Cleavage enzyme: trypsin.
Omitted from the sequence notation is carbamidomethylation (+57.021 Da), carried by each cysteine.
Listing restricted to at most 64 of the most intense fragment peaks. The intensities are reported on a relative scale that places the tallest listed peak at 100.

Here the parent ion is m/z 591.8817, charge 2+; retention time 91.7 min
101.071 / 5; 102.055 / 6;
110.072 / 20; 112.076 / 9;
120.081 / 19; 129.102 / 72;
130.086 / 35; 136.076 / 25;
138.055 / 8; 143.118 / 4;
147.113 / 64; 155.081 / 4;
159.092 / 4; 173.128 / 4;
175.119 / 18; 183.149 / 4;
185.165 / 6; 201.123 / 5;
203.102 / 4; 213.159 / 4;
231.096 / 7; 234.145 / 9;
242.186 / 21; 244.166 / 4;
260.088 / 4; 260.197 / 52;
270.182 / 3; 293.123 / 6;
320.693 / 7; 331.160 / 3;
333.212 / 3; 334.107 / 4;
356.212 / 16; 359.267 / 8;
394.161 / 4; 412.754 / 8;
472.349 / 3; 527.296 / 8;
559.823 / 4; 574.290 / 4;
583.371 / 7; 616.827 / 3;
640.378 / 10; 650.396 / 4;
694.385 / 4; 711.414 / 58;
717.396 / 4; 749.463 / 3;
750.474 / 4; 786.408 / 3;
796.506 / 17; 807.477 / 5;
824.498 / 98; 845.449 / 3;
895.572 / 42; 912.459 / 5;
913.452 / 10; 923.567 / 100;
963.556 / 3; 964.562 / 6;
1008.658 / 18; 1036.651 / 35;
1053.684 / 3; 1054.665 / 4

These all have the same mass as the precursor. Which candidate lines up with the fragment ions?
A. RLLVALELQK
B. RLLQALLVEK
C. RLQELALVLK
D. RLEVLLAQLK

Option: C; peptide: RLQELALVLK. Matching b and y ions: 2 for A, 2 for B, 13 for C and 4 for D.

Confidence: 99%
Fragment annotation: 101.071: imm(Q) | 102.055: imm(E) | 129.102: y1-H2O | 130.086: y1-NH3 | 147.113: y1 | 185.165: internal LV-CO | 213.159: internal LV | 242.186: y2-H2O | 260.197: y2 | 320.693: b5++ | 356.212: b6++ | 359.267: y3 | 412.754: b7++ | 472.349: y4 | 527.296: b4 | 583.371: precursor-NH3++ | 640.378: b5 | 694.385: b6-NH3 | 711.414: b6 | 796.506: a7 | 807.477: b7-NH3 | 824.498: b7 | 895.572: a8 | 923.567: b8 | 1008.658: a9 | 1036.651: b9